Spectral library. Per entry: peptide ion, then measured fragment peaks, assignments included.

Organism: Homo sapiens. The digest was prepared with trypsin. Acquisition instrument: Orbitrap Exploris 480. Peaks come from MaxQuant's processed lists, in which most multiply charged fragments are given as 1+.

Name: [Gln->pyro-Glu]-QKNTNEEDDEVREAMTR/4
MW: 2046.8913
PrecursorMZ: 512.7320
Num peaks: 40
175.119 25 y1
239.150 11
240.135 14 b2
241.082 8
253.620 10
259.141 7 y2-NH3
271.141 7
276.133 8 b5-H2O^2+
354.177 7 b3
382.198 10 y6^2+
407.207 8 y3
431.732 48 y7^2+
454.241 9
455.224 11 b4
478.245 8 y4
487.248 11 y8-H2O^2+
496.253 39 y8^2+
504.223 9
504.272 11
508.230 15 precursor-H2O^4+
508.481 17 precursor-H2O^4+ M+1
508.728 20 precursor-H2O^4+ M+2
553.767 54 y9^2+
602.274 8 y10-H2O^2+
602.775 12 y10-H2O^2+ M+1
607.288 10 y5
611.280 85 y10^2+
611.781 100 y10^2+ M+1
666.796 23 y11-H2O^2+
667.298 26 y11-H2O^2+ M+1
675.802 38 y11^2+
676.304 53 y11^2+ M+1
681.294 13
722.310 11
722.433 8
722.812 21
731.320 16 y12-H2O^2+
731.820 28
740.323 21 y12^2+
746.364 10 y6-NH3
Match confidence: 0.99

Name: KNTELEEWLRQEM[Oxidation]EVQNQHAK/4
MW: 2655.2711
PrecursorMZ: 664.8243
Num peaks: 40
183.113 17
209.104 22
216.098 28
218.150 39 y2
226.119 18 b2-NH3
231.098 21
355.209 46 y3
473.235 20 b4
586.320 27 b5
597.311 58 y5
634.844 37
645.072 21
649.327 50
649.578 49
660.824 21
661.072 64
661.321 53
666.842 67
707.359 22
708.345 64 y6-NH3
715.365 37 b6
725.369 100 y6
778.890 19 b12^2+
779.391 44
814.402 18
824.438 24 y7
844.404 51 b7
852.909 26
853.409 43
885.431 17
885.932 23
907.947 20
908.924 17
917.430 54
917.931 93
953.475 17 y8
967.465 23
972.467 22
1031.489 16
1036.990 18
Match confidence: 0.99